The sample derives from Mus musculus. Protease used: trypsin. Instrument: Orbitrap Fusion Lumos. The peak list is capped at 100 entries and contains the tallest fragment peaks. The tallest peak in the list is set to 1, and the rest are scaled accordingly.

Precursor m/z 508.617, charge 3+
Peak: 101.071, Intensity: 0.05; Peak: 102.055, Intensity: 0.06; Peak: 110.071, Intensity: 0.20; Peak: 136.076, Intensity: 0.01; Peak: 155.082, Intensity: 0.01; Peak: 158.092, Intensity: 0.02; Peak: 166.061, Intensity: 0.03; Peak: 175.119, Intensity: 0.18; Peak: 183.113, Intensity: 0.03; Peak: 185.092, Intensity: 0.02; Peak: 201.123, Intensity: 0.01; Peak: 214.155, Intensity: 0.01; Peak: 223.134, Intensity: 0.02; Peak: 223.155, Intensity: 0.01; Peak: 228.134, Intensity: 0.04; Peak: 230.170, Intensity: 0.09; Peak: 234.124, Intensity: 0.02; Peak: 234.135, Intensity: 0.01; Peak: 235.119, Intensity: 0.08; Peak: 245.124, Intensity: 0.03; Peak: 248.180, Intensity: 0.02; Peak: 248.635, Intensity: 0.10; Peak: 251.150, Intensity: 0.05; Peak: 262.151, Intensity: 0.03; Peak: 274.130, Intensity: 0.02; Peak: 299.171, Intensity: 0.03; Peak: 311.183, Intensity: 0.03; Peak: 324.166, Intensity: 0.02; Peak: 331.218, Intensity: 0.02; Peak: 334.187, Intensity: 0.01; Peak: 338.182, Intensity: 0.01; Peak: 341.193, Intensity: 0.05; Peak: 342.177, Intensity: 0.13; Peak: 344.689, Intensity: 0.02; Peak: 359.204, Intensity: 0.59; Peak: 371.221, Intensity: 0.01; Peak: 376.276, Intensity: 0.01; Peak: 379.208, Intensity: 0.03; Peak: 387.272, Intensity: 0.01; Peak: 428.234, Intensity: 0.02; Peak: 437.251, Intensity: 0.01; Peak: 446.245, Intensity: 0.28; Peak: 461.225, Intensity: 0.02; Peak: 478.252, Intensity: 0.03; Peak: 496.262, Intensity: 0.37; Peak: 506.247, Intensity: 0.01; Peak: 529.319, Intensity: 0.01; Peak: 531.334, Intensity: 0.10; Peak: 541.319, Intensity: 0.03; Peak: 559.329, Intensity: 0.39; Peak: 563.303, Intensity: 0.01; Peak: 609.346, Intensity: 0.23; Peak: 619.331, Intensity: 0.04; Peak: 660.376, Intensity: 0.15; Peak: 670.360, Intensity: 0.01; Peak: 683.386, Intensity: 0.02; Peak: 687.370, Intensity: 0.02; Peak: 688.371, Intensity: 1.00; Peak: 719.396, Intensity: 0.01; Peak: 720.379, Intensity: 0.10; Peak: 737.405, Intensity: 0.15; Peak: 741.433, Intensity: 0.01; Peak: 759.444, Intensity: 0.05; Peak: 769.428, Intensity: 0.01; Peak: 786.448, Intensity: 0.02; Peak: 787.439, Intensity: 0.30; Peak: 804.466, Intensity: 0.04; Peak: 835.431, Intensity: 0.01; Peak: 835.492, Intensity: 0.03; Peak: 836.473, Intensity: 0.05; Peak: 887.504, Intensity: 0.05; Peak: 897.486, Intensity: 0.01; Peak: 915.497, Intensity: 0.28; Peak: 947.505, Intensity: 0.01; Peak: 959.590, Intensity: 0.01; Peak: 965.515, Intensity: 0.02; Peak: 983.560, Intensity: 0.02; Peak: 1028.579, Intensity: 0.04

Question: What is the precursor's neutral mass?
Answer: 1522.829 Da, which is the difference m/z − 1.00728 multiplied by 3.

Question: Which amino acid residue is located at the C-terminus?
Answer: R, that is, arginine.

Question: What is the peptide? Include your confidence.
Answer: [+229.1629]-ESLEVQIHPSR, probability 99%

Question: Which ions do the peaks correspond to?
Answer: [(688.371, "b4"), (359.204, "y3"), (559.329, "b3"), (496.262, "y4"), (787.439, "b5"), (446.245, "b2"), (915.497, "b6"), (609.346, "y5"), (110.071, "immonium H"), (175.119, "y1"), (737.405, "y6"), (660.376, "a4"), (342.177, "y3-NH3"), (531.334, "a3"), (248.635, "y4++"), (720.379, "y6-NH3"), (230.170, "tag ion"), (235.119, "internal-HP"), (102.055, "immonium E"), (101.071, "immonium Q"), (836.473, "y7"), (759.444, "a5"), (887.504, "a6"), (341.193, "y3-H2O"), (251.150, "internal-IH"), (228.134, "internal-VQ"), (1028.579, "b7"), (379.208, "internal-QIH"), (262.151, "y2"), (478.252, "y4-H2O"), (183.113, "internal-SL-H2O"), (541.319, "b3-H2O"), (245.124, "y2-NH3"), (185.092, "internal-PS"), (428.234, "b2-H2O"), (331.218, "a1"), (158.092, "y1-NH3"), (965.515, "y8"), (719.396, "y6-H2O"), (769.428, "b5-H2O"), (201.123, "internal-SL"), (897.486, "b6-H2O"), (670.360, "b4-H2O"), (223.155, "internal-IH-CO"), (947.505, "y8-H2O")]

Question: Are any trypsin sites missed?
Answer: No, none.